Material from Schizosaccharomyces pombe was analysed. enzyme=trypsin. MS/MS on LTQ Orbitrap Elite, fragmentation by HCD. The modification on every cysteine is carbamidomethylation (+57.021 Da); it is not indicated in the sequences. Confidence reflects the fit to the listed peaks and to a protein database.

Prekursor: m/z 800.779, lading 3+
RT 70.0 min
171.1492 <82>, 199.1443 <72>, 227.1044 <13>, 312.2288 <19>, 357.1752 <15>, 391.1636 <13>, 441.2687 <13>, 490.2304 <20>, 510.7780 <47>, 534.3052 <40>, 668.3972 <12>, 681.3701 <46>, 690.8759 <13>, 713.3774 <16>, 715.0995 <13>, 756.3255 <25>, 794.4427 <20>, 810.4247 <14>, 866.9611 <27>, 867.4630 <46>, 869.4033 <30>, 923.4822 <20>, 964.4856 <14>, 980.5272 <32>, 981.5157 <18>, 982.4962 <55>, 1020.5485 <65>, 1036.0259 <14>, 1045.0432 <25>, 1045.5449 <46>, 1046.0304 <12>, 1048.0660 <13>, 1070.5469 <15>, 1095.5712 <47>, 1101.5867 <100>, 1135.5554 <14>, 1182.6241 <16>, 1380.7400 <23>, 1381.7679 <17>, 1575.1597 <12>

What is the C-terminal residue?
Arginine (R)

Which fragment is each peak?
534.3052: y4 | 681.3701: y5 +F | 794.4427: y6 +L | 923.4822: y7 +E | 1020.5485: y8 +P | 510.7780: y8^2+ | 810.4247: y13^2+ | 866.9611: y14^2+ +I | 980.5272: y16^2+ +NL | 1045.0432: y17^2+ +E | 1101.5867: y18^2+ +L | 199.1443: b2 +VV | 312.2288: b3 +L | 441.2687: b4 +E | 668.3972: b6 +NL | 1036.0259: y17-H2O^2+ | 171.1492: a2 | 357.1752: int(LEN) | 867.4630: y14^2+ M+1 | 1045.5449: y17^2+ M+1

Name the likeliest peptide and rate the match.
VVLENLIQDKLDPELFPYVR
Confidence: very strong
Could also be: -

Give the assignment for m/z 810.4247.
m/z 810.4247 represents y13^2+, namely the last 13 residues (QDKLDPELFPYVR), charge 2+.

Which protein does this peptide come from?
Protein transport protein sec1 (sec1, O94590), residues 488 to 507.

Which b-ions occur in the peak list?
b2, b3, b4 and b6.

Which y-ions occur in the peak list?
y4, y5, y6, y7, y8, y13, y14, y16, y17 and y18.